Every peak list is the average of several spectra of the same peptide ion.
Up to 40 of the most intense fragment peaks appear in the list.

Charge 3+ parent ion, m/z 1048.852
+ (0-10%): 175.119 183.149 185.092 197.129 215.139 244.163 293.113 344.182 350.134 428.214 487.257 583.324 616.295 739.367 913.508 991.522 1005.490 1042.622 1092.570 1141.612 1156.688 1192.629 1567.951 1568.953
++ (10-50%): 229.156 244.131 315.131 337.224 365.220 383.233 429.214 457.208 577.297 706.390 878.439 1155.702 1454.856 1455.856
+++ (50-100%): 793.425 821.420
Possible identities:
* Q[Gln->pyro-Glu]LVYEGLDSLN[Deamidated]EFGYAAVVTLGDPALYSR (confidence 90%)
Molecular formula: C144H214N32O47
Matched intensity: 38%
Cleavages seen: 8 of 28
Organism: Escherichia coli
Order not fixed by the main ion series: Q1-Y4, G6-V19, P24-S28
Assignments: y(7) (821.420); y(6) (706.390); y(8) (878.439); b(4) (487.257); internal-YEG (350.134); y(1) (175.119); y(9) (991.522); b(5) (616.295); y(10) (1092.570); a(2) (197.129)

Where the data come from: Source organism: Escherichia coli. The spectra were recorded with HCD fragmentation.